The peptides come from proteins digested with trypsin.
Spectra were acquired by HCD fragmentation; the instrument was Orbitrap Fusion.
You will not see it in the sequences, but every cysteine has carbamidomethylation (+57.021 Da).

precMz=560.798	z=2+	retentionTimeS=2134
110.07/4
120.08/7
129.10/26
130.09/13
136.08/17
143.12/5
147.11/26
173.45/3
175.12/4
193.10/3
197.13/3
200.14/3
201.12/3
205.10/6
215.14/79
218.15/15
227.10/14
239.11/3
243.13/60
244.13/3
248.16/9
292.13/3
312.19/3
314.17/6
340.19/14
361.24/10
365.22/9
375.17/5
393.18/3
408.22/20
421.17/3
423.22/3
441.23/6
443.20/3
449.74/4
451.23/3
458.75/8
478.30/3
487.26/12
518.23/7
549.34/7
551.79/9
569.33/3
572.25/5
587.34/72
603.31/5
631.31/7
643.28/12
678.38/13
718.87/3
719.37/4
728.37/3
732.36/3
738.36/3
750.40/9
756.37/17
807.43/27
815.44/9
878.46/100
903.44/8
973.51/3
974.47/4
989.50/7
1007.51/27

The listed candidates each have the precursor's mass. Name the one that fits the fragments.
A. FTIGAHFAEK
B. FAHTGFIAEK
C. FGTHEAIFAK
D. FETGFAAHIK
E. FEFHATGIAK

C, that is, FGTHEAIFAK. b and y ions matched in the spectrum: 7 for A, 5 for B, 18 for C, 4 for D and 6 for E.

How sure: 90%
Assigned peaks: 110.07 [immonium H] | 120.08 [immonium F] | 129.10 [y(1)-H2O] | 130.09 [y(1)-NH3] | 147.11 [y(1)] | 200.14 [y(2)-H2O] | 201.12 [y(2)-NH3] | 205.10 [b(2)] | 218.15 [y(2)] | 314.17 [int. EAI] | 365.22 [y(3)] | 408.22 [y(7) 2+] | 443.20 [b(4)] | 449.74 [y(8)-H2O 2+] | 451.23 [int. HEAI] | 458.75 [y(8) 2+] | 478.30 [y(4)] | 487.26 [y(9) 2+] | 549.34 [y(5)] | 551.79 [prec-H2O 2+] | 572.25 [b(5)] | 643.28 [b(6)] | 678.38 [y(6)] | 728.37 [a(7)] | 738.36 [b(7)-H2O] | 756.37 [b(7)] | 815.44 [y(7)] | 903.44 [b(8)] | 973.51 [y(9)] | 974.47 [b(9)]